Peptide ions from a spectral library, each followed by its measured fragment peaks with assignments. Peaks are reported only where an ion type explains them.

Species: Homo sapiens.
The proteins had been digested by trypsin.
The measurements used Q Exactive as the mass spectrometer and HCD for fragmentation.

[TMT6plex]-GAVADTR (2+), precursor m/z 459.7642
• 158.092 — 7 <y1-NH3+>
• 175.119 — 13 <y1+>
• 230.170 — 7 <tag ion>
• 258.157 — 1 <y2-H2O+>
• 259.140 — 7 <y2-NH3+>
• 276.167 — 100 <y2+>
• 287.192 — 6 <b1+>
• 330.234 — 5 <a2+>
• 358.228 — 18 <b2+>
• 429.302 — 6 <a3+>
• 457.297 — 16 <b3+>
• 528.335 — 10 <b4+>
• 632.336 — 1 <y6+>
• 643.361 — 44 <b5+>
ID confidence: 0.99

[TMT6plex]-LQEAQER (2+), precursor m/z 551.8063
• 158.093 — 21 <y1-NH3+>
• 175.119 — 84 <y1+>
• 200.104 — 7 <internal AQ>
• 230.170 — 100 <tag ion>
• 258.109 — 5 <internal QE>
• 287.135 — 5 <y2-NH3+>
• 315.260 — 21 <a1+>
• 329.146 — 12 <internal QEA>
• 343.255 — 30 <b1+>
• 471.313 — 40 <b2+>
• 503.256 — 36 <y4+>
• 543.297 — 6 <parent-NH3++>
• 572.363 — 22 <a3+>
• 600.356 — 74 <b3+>
• 643.396 — 6 <a4+>
• 671.393 — 44 <b4+>
• 760.360 — 23 <y6+>
• 799.450 — 20 <b5+>
ID confidence: 0.99